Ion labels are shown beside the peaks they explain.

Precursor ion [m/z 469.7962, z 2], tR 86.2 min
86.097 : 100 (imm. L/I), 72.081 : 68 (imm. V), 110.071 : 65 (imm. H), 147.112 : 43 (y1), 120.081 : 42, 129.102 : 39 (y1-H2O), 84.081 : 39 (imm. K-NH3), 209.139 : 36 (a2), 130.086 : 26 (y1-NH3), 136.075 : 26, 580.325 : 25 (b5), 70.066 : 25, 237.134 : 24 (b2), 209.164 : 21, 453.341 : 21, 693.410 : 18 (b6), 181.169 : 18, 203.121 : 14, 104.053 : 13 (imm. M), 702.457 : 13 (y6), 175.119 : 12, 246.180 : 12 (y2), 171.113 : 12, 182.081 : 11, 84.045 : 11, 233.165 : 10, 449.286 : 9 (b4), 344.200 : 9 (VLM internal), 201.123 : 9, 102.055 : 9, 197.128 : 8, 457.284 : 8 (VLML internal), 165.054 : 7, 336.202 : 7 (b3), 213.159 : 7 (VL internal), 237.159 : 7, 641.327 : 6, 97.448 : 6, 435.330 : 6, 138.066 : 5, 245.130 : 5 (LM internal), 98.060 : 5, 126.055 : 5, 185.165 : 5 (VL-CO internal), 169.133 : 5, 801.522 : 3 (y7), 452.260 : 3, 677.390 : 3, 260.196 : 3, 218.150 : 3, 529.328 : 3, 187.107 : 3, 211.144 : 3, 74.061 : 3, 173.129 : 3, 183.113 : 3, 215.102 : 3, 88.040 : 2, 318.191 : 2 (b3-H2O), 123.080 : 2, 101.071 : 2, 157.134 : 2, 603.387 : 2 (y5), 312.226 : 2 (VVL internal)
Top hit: HVVLMLVK - confident
Precursor error: -0.5 ppm; Matched intensity: 63%; Bond coverage: 7 of 7; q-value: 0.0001; Precursor neutral mass: 937.578 Da

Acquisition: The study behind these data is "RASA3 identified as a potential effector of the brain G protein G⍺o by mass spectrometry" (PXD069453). organism=Mus musculus. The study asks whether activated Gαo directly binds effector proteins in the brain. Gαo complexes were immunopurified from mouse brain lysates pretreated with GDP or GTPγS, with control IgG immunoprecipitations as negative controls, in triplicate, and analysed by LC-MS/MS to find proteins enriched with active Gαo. The sample: material: whole brain lysate immunoprecipitate; treatment: anti-Gαo IP, GTPγS; dose: 100 µM nucleotide; extract: gel plug in-gel tryptic digest. Cleaved with trypsin. Peptides were fragmented with HCD and the spectra were recorded on Q Exactive Plus.